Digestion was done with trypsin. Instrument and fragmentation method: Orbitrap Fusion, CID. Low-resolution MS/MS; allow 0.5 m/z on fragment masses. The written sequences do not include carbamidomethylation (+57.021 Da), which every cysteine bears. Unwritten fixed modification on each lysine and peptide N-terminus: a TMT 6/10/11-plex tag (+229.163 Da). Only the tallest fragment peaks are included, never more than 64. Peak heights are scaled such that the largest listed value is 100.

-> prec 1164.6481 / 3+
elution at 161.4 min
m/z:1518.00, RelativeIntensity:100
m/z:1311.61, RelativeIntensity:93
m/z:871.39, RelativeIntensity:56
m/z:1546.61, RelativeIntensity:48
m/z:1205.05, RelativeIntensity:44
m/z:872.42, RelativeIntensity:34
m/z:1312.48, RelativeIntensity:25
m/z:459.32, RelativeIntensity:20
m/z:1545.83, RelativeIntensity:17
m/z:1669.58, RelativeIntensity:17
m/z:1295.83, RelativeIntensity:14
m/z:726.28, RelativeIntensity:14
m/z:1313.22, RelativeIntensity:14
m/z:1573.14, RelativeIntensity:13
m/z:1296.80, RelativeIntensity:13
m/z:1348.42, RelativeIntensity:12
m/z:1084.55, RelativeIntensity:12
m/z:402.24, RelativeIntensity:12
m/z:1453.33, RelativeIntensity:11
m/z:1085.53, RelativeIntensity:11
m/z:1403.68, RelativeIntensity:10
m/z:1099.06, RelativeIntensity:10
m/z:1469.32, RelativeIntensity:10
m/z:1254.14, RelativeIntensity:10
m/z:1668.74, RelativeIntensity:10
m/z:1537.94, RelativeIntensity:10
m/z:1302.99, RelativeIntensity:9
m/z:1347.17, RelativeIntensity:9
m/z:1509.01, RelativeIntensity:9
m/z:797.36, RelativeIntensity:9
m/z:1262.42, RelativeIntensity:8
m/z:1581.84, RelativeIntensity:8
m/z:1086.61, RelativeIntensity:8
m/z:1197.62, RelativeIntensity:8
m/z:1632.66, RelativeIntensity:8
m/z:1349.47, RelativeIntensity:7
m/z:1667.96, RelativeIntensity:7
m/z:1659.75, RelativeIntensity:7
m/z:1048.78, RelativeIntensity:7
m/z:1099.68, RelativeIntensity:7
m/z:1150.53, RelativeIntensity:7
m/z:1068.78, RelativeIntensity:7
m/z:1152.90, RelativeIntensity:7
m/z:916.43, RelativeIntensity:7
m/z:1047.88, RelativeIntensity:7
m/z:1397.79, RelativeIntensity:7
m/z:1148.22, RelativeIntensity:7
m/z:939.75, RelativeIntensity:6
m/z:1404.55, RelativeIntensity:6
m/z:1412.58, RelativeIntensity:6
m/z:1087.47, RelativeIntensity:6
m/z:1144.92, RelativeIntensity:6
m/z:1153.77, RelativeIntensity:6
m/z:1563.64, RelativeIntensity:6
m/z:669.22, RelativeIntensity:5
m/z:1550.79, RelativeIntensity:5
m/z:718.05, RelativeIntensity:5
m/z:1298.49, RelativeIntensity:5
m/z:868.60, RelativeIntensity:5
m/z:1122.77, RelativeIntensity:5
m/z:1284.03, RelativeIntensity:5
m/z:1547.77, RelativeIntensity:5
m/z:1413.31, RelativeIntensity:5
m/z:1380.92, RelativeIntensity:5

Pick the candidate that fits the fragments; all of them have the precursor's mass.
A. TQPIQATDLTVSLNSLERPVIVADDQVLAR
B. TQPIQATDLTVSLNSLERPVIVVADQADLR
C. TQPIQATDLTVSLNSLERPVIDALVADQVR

TQPIQATDLTVSLNSLERPVIDALVADQVR, labeled C.

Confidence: firm, 99%
Peak labels: y3 = 402.24; b2 = 459.32; y13 2+ or y20-H2O 3+ = 726.28; b5 = 797.36; b6 = 868.60; y8 = 871.39; y8 iso1 = 872.42; b8 = 1084.55; b18 2+ = 1099.06; y10 = 1099.68; b9 = 1197.62; y22 2+ = 1205.05; b21 2+ or y23-NH3 2+ = 1254.14; y23 2+ = 1262.42; y12 = 1295.83; y12 iso1 = 1296.80; b22 2+ = 1311.61; b23 2+ = 1347.17; y25 2+ = 1348.42; b11 = 1397.79; b27 2+ = 1545.83; y29 2+ = 1581.84